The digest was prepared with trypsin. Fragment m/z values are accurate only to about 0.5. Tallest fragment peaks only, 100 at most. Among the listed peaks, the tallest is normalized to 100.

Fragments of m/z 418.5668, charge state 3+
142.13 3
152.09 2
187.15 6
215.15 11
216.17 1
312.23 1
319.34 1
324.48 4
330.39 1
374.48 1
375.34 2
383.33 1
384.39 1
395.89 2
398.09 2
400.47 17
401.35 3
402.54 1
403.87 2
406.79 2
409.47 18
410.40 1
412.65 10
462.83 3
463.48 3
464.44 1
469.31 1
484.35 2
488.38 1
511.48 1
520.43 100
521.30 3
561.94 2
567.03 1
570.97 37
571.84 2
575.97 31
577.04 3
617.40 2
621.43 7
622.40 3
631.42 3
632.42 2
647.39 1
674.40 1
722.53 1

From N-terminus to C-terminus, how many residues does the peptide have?
It has 11 residues.

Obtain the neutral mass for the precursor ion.
1252.679 Da, where the mass equals 3 times (m/z − 1.00728).

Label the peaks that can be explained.
y5+ (617.40), y8++ +VAH (462.83), y9++ +D (520.43), y10++ +T (570.97), b2+ +LT (215.15), a2+ (187.15), prec-H2O+++ (412.65)

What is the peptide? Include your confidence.
LTDVAHELSLR
Certainty: 99%

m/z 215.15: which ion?
mz=215.15; ion=b2+; description=the first 2 residues (LT), charge 1+

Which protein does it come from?
Mannosylglycerate hydrolase MGH1-like glycoside hydrolase domain-containing protein (CGI_10022349, K1Q1W1), residues 830 to 840; number of other genes with the same peptide: 3.

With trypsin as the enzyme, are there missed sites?
Zero.

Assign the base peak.
m/z 520.43 is due to y9++, that is, the last 9 residues (DVAHELSLR), charge 2+.